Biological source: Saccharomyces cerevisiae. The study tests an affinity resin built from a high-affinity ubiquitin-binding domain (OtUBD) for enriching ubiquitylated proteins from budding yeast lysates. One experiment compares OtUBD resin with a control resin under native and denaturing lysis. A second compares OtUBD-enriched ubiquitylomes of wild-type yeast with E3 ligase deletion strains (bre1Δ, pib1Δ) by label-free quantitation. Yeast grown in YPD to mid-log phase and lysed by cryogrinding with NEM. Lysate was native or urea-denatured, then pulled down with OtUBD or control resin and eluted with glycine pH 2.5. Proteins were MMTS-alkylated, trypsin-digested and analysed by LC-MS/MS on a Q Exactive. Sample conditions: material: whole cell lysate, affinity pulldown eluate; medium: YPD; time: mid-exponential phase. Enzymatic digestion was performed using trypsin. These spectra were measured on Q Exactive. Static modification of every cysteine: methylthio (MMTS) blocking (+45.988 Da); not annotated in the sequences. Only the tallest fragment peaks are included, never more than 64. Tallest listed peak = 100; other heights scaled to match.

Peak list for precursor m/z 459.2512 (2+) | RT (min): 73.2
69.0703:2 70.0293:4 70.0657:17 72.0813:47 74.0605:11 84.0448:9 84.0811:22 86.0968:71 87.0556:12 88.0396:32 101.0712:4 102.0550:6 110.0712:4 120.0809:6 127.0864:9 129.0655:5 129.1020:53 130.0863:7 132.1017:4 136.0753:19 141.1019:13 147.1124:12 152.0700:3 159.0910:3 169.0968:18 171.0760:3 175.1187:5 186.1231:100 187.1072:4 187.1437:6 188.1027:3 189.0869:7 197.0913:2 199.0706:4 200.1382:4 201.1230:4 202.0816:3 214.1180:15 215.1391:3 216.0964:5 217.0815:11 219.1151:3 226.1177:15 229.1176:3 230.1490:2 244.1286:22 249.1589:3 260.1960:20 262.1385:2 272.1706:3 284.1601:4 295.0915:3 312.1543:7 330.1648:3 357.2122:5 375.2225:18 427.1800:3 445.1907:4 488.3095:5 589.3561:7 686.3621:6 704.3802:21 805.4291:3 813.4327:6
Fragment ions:
72.0813,immonium V
84.0448,immonium E-H2O
84.0811,immonium K-NH3
86.0968,immonium L/I
87.0556,immonium N
88.0396,immonium D
102.0550,immonium E
129.1020,y1-H2O
130.0863,y1-NH3
147.1124,y1
201.1230,a2
229.1176,b2
260.1960,y2
488.3095,y4
Putative IDs:
1. VESNDIIK 0.75
Precursor neutral mass: 916.488 Da